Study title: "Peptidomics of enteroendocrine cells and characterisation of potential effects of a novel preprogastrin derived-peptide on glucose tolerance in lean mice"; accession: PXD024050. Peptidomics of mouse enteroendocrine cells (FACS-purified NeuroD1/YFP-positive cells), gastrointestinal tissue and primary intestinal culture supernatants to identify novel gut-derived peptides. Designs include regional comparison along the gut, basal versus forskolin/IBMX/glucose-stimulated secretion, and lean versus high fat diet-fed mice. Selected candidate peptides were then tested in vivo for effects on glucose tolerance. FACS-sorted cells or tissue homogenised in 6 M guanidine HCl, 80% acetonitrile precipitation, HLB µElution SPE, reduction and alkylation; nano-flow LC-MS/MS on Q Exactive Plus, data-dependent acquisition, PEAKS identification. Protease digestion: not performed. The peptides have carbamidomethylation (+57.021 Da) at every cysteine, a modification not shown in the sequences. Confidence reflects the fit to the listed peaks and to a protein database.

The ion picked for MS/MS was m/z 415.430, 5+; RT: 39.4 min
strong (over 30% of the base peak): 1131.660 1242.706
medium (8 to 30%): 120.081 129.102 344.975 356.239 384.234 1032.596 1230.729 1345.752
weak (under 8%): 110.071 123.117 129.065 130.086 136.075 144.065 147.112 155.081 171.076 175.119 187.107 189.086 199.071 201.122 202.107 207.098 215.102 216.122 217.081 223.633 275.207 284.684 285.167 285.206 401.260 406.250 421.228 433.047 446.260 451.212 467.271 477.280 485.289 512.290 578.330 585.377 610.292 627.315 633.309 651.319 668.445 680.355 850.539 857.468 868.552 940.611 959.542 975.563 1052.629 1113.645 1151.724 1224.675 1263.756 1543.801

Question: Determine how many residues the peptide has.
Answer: Number of residues: 19.

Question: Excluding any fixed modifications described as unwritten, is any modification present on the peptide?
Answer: Modifications to report: none.

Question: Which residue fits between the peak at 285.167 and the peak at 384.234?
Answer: Delta = 99.067; match: valine (V) (residue mass 99.068).

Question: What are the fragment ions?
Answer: y10 (1131.660), a4 (356.239), y1-H2O (129.102), y9 (1032.596), y12 (1345.752), y11 (1230.729), b4 (384.234), b3 (285.167), y1 (147.112), y14-H2O (1543.801), y5 (578.330), y1-NH3 (130.086), y10-H2O (1113.645), b5 (512.290), b6 (627.315), y2 (275.207), y3 (406.250), b6-NH3 (610.292), y4 (477.280)

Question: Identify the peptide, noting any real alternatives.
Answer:
- ARGVQDTDVVNRLATAMKK (0.99)